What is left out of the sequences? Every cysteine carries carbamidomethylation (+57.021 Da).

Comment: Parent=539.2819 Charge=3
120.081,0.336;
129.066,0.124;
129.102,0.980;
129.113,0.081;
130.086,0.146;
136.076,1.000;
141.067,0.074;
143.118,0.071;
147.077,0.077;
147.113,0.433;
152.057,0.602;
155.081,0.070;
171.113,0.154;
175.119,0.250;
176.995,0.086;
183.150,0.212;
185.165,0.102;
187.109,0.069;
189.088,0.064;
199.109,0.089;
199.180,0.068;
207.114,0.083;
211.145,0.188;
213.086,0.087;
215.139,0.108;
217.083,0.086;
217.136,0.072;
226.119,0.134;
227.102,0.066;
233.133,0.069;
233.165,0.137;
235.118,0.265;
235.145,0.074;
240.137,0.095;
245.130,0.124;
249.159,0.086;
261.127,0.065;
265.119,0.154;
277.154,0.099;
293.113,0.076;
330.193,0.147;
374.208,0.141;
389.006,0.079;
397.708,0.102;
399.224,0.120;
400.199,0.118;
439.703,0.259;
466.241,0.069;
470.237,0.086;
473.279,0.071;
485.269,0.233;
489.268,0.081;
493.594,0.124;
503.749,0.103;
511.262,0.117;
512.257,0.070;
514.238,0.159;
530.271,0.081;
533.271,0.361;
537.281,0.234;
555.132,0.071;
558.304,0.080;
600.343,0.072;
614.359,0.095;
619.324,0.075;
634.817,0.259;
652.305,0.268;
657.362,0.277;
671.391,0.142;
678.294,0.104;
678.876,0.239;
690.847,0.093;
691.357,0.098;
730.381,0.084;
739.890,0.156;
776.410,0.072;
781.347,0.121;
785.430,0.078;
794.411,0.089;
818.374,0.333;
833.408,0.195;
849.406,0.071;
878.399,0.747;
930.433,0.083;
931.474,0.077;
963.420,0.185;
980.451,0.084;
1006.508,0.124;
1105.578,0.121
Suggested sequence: HPIYVKPEDSGFAR
Certainty: confident, 99%
Formula: C74H110N20O21; Precursor mass error: +5.2 ppm; Backbone bonds with an ion: 10 of 13; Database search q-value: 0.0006; Order not shown by the fragments: S10-A13
Fragment ions:
  175.119 y1
  537.281 y5
  652.305 y6
  781.347 y7
  878.399 y8
  439.703 y8^2+
  1006.508 y9
  503.749 y9^2+
  1105.578 y10
  634.817 y11^2+
  691.357 y12^2+
  739.890 y13^2+
  493.594 y13^3+
  235.118 b2
  511.262 b4
  330.193 b3-18
  533.271 p-18^3+
  374.208 internal PIY
  473.279 internal PIYV
  120.081 imm. F
  129.113 imm. R
  136.076 imm. Y

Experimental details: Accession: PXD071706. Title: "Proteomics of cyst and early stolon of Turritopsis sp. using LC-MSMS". Cysts and early stolons lysed, reduced/alkylated, proteolytically digested and cleaned up; label-free LC-MS/MS on an Orbitrap instrument; data processed in Proteome Discoverer. Sample details: organism: Turritopsis sp; material: early stolon; treatment: mechanical injury. Digestion was done with trypsin. How were the spectra acquired? On LTQ Orbitrap, using HCD.